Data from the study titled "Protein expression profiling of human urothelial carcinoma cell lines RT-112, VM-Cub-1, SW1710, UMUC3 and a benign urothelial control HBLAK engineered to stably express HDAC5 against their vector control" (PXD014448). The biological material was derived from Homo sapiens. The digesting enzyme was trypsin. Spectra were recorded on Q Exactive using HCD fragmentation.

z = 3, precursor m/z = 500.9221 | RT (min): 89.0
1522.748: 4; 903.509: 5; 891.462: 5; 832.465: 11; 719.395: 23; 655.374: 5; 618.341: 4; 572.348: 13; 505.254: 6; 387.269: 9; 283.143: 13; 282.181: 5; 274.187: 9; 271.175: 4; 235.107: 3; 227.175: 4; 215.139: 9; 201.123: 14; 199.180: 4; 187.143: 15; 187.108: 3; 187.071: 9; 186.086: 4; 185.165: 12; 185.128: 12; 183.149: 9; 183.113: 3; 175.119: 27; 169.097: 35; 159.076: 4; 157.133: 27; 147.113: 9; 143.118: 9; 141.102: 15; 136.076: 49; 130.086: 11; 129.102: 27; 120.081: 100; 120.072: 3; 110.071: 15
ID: AIYFDGDFGQIVR 99%
Chemical formula: C70H101N17O20; Monoisotopic mass: 1499.7409 Da; Bond coverage: 6 of 12; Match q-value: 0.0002; Residues the ladder does not order: A1-I2, Y3-D5, G6-F8, G9-Q10
Assigned peaks:
120.081	immonium F
136.076	immonium Y
157.133	a2
175.119	y1
572.348	y5
185.128	b2
387.269	y3
274.187	y2
891.462	y8
186.086	internal-GQ